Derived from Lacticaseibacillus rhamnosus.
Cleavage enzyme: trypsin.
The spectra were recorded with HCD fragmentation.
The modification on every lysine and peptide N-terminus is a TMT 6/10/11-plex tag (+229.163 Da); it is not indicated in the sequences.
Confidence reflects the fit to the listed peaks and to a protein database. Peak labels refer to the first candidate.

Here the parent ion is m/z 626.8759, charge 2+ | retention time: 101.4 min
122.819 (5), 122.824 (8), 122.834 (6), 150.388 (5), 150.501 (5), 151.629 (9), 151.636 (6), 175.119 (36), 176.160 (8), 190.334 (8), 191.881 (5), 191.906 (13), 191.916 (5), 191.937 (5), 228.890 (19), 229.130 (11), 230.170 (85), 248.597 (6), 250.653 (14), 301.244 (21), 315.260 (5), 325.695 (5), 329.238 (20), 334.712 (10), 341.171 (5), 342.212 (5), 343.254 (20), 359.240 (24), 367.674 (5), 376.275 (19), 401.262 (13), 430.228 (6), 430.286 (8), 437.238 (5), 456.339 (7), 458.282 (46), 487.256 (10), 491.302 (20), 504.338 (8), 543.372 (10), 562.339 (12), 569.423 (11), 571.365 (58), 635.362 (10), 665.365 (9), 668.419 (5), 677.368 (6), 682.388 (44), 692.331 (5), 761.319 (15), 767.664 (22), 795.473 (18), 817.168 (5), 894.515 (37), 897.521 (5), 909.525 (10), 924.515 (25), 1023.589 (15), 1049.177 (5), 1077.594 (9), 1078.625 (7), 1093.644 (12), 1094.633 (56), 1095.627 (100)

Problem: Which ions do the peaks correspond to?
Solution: 175.119 is y1, 229.130 is y2-NH3, 230.170 is intact tag, 301.244 is a1, 329.238 is b1, 342.212 is y3-NH3, 359.240 is y3, 430.286 is a2, 437.238 is internal-ELPP, 458.282 is b2, 543.372 is a3, 571.365 is b3, 665.365 is y6-NH3, 668.419 is b4, 682.388 is y6, 795.473 is y7, 894.515 is b6, 924.515 is y8

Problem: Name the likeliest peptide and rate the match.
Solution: VELPPEIAR
Assignment confidence: 99%

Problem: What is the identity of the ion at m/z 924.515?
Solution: mz=924.515; ion=y8; description=the last 8 residues (ELPPEIAR), charge 1+